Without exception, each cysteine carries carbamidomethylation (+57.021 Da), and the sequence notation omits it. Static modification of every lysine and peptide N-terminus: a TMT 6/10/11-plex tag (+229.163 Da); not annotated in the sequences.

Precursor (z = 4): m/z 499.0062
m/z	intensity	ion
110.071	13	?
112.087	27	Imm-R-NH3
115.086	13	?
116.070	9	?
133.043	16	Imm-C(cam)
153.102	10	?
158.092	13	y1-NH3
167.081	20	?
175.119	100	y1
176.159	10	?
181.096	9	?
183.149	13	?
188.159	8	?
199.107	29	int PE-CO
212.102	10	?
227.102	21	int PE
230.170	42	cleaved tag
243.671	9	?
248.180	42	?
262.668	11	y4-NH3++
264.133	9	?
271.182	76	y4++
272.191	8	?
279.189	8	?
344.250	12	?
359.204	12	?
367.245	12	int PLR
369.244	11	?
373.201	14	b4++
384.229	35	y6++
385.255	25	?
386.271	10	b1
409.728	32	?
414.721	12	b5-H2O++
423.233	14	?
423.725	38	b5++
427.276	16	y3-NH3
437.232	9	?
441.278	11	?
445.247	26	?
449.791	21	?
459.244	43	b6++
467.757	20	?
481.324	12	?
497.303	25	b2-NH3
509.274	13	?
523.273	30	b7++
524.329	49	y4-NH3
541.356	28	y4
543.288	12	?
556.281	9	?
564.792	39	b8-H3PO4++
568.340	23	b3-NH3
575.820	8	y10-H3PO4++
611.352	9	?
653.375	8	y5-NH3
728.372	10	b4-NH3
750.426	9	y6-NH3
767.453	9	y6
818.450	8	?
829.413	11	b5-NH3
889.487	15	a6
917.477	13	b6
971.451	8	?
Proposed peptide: RQACTAQT[Phospho]PEPLRR (0.99)
Calculated monoisotopic mass: 1991.9927 Da; Protein match: Ras GTPase-activating-like protein IQGAP3 (IQGAP3, Q86VI3); Protein positions: 1408-1421; Neutral mass: 1991.996 Da; Residues whose order the peaks leave open: Q2-C4, P9-E10, P11-R13

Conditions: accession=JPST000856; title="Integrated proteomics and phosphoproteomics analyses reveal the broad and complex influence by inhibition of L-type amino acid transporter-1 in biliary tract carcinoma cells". The sample comes from Homo sapiens. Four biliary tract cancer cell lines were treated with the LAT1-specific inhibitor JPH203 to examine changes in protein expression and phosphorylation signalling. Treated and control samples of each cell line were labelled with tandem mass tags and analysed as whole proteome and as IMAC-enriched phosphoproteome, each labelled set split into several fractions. The sample: strain: KKU-213; material: biliary tract cancer cells; extract: IMAC phosphopeptide enrichment. The sample was digested using trypsin. Measured on Q Exactive.